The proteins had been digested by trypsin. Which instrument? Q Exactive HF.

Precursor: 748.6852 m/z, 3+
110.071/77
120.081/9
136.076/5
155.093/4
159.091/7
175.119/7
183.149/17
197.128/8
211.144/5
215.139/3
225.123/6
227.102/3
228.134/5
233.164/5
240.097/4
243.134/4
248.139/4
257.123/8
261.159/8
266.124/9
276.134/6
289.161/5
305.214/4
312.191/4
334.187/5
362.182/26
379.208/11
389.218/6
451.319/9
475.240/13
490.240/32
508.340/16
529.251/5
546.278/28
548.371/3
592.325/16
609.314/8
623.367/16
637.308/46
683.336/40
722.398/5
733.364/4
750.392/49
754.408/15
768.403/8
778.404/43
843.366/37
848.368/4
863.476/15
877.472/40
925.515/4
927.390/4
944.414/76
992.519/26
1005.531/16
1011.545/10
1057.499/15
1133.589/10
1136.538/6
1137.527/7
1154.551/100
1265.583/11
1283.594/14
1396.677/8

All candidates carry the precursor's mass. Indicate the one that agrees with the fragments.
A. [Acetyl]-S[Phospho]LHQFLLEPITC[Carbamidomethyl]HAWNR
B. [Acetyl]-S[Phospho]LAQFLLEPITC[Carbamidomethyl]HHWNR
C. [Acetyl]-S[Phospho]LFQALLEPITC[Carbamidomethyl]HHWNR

Answer: A ([Acetyl]-S[Phospho]LHQFLLEPITC[Carbamidomethyl]HAWNR).

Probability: 0.99
Marked peaks: 110.071 H immonium, 120.081 F immonium, 159.091 W immonium, 175.119 y1, 183.149 internal-PI-CO, 197.128 internal-IT-H2O, 211.144 internal-PI, 215.139 internal-IT, 225.123 b2-H3PO4, 227.102 internal-EP, 233.164 internal-FL-CO, 243.134 internal-LE, 248.139 internal-QF-CO, 261.159 internal-FL, 266.124 internal-HQ, 276.134 internal-QF, 289.161 y2, 312.191 internal-PIT, 362.182 b3-H3PO4, 379.208 internal-LHQ, 389.218 internal-QFL, 475.240 y3, 490.240 b4-H3PO4, 529.251 y8++, 546.278 y4, 637.308 b5-H3PO4, 683.336 y5, 750.392 b6-H3PO4, 843.366 y6, 848.368 b6, 863.476 b7-H3PO4, 927.390 y7-NH3, 944.414 y7, 992.519 b8-H3PO4, 1057.499 y8, 1136.538 y9-H2O, 1137.527 y9-NH3, 1154.551 y9, 1265.583 y10-H2O, 1283.594 y10, 1396.677 y11
Probable second peptide in the scan: [TMTpro]-ASEWVQQVSGLMDGK[TMTpro]/3 at m/z 748.40, with 451.319 y1, 508.340 y2, 592.325 b3, 623.367 y3, 754.408 y4, 778.404 b4, 877.472 b5, 1005.531 b6, 1011.545 y7, 1133.589 b7